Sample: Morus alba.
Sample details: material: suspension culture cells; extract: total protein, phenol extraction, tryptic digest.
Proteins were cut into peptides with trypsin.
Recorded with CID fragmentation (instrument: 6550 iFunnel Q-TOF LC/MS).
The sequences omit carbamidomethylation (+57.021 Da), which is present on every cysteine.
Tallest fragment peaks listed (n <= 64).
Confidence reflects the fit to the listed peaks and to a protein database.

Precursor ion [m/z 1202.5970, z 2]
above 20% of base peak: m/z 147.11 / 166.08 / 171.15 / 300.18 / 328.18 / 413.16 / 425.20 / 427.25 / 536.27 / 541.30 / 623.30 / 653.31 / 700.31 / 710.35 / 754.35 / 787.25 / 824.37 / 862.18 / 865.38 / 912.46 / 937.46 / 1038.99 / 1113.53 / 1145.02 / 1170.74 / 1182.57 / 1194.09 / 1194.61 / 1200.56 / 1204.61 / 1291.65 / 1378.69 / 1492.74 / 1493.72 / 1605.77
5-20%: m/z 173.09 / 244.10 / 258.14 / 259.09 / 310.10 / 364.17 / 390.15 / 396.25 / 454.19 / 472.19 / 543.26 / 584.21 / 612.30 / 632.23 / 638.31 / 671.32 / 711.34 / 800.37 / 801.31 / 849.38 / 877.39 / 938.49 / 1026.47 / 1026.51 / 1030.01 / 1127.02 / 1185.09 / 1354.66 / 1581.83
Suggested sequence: VVEVNEELNSSPGLINSSPYEK, probability 99%
Chemical formula: C104H166N26O39 | Theoretical neutral mass: 2403.1805 Da | Precursor error: -0.5 ppm | Explained intensity: 55% | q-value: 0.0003 | Protein: Glycine cleavage system H protein (L484_009633, W9RF35) | Protein positions: 100-121 | Measured neutral mass: 2403.179 Da | Order taken from the database: V1-E3, E6-L8, P12-G13, P19-E21
Peak labels: [(536.27, "y4"), (1204.61, "y11"), (824.37, "y7"), (1291.65, "y12"), (147.11, "y1"), (328.18, "b3"), (1113.53, "b10"), (1194.09, "precursor-NH3(2+)"), (1492.74, "y14"), (427.25, "b4"), (541.30, "b5"), (623.30, "y5"), (710.35, "y6"), (1378.69, "y13"), (171.15, "a2"), (1200.56, "b11"), (912.46, "b8"), (937.46, "y8"), (653.31, "b6-NH3"), (1038.99, "y19(2+)"), (1182.57, "b11-H2O"), (300.18, "a3"), (259.09, "EE internal"), (1026.51, "b9"), (1030.01, "y19-H2O(2+)"), (1354.66, "b13"), (258.14, "y2-H2O")]